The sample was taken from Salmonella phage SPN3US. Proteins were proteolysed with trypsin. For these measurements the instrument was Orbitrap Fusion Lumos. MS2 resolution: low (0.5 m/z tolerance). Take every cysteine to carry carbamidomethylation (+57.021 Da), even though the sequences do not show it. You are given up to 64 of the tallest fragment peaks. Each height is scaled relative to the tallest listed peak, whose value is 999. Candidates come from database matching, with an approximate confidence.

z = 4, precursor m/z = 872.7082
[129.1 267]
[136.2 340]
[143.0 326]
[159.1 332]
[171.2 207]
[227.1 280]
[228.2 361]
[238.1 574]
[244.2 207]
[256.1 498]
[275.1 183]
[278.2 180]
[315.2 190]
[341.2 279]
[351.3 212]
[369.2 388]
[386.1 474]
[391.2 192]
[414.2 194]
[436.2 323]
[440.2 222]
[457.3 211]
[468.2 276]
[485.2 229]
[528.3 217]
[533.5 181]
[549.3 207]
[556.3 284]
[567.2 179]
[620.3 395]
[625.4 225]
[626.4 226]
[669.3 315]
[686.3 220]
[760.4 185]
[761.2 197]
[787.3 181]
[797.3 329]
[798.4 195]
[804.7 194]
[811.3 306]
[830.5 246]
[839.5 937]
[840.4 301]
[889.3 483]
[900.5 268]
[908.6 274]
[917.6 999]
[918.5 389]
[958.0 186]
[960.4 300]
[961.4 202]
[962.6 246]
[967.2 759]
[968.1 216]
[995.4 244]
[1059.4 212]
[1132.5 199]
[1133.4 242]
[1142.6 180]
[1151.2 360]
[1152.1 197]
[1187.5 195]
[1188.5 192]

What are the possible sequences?
AVGWAALQYVQPGTIVGVGTGSTAAHFIDALGTMK
P(correct): 0.99

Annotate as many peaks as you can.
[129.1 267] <y1-H2O>
[136.2 340] <imm. Y>
[143.0 326] <a2>
[159.1 332] <imm. W>
[171.2 207] <b2>
[227.1 280] <none>
[228.2 361] <b3>
[238.1 574] <none>
[244.2 207] <none>
[256.1 498] <none>
[275.1 183] <y5++>
[278.2 180] <y2>
[315.2 190] <none>
[341.2 279] <none>
[351.3 212] <none>
[369.2 388] <none>
[386.1 474] <none>
[391.2 192] <none>
[414.2 194] <b4>
[436.2 323] <y4>
[440.2 222] <none>
[457.3 211] <a5>
[468.2 276] <none>
[485.2 229] <b5>
[528.3 217] <a6>
[533.5 181] <none>
[549.3 207] <y5>
[556.3 284] <b6>
[567.2 179] <none>
[620.3 395] <y6>
[625.4 225] <none>
[626.4 226] <none>
[669.3 315] <b7>
[686.3 220] <none>
[760.4 185] <y15++>
[761.2 197] <none>
[787.3 181] <none>
[797.3 329] <b8>
[798.4 195] <b8 13C>
[804.7 194] <none>
[811.3 306] <none>
[830.5 246] <y17-H2O++ or y8-H2O>
[839.5 937] <y17++>
[840.4 301] <none>
[889.3 483] <y18++>
[900.5 268] <none>
[908.6 274] <y19-H2O++>
[917.6 999] <y19++>
[918.5 389] <none>
[958.0 186] <y20-H2O++>
[960.4 300] <b9>
[961.4 202] <b9 13C>
[962.6 246] <none>
[967.2 759] <y20++>
[968.1 216] <none>
[995.4 244] <y9>
[1059.4 212] <none>
[1132.5 199] <y10>
[1133.4 242] <none>
[1142.6 180] <none>
[1151.2 360] <y24++>
[1152.1 197] <none>
[1187.5 195] <b11>
[1188.5 192] <none>